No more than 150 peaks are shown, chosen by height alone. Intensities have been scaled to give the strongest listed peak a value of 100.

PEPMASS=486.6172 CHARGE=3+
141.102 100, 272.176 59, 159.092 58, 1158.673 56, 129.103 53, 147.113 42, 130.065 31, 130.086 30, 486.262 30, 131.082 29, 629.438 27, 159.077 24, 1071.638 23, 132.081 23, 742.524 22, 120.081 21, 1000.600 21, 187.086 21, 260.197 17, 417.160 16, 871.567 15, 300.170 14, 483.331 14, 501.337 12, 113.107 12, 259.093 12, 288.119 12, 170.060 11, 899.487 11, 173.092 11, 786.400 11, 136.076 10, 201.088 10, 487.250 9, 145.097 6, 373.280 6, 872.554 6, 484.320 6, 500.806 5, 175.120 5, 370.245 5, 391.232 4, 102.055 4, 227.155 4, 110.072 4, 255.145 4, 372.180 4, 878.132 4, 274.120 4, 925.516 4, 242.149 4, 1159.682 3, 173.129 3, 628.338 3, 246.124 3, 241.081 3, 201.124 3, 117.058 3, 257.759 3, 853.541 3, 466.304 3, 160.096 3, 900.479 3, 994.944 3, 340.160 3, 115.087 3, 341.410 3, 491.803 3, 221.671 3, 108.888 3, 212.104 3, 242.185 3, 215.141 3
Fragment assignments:
- y1 +K, 147.113
- y2 +L, 260.197
- y3 +L, 373.280
- y4 +Q, 501.337
- y5 +K, 629.438
- y6 +I, 742.524
- y7 +E, 871.567
- y8 +E, 1000.600
- y8++, 500.806
- y9 +A, 1071.638
- y10 +S, 1158.673
- b2 +LW, 300.170
- y1-H2O, 129.103
- y1-NH3, 130.086
- y2-H2O, 242.185
- y4-H2O, 483.331
- y4-NH3, 484.320
- y7-H2O, 853.541
- y8-H2O++, 491.803
- a2, 272.176
- internal-SA-CO, 131.082
- internal-SA, 159.077
- internal-AE-CO, 173.092
- internal-AE, 201.088
- internal-EE-H2O, 241.081
- internal-QL, 242.149
- internal-WS-CO, 246.124
- internal-EE, 259.093
- internal-WS, 274.120
- internal-SAE, 288.119
- internal-IKQ, 370.245
- internal-SAEE, 417.160
- imm E, 102.055
- imm W, 159.092
- imm W isotope, 160.096
- y10 isotope, 1159.682
Peptide matches:
#1 LWSAEEIKQLLK - secure
Modified residues: none
Molecular formula: C68H112N16O19
Monoisotopic mass: 1456.8290 Da
Explained intensity: 62%
Cleavages seen: 10 of 11
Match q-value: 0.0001
Protein: Proteasome subunit alpha type (BJF96_g8002, A0A2J8FMZ3)
Residues: 227-238
Organism: Verticillium dahliae
Observed mass: 1456.830 Da

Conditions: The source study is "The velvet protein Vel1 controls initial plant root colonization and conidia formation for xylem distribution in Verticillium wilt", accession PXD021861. Organism(s): Verticillium dahliae JR2. Recorded for this sample: strain: JR2; material: mycelium; medium: potato dextrose medium; time: 72 h growth; extract: GFP-Trap affinity pull-down. Protease: trypsin. MS/MS acquired on Q Exactive HF. Fragments with a clear isotope pattern were recalculated as singly charged ions.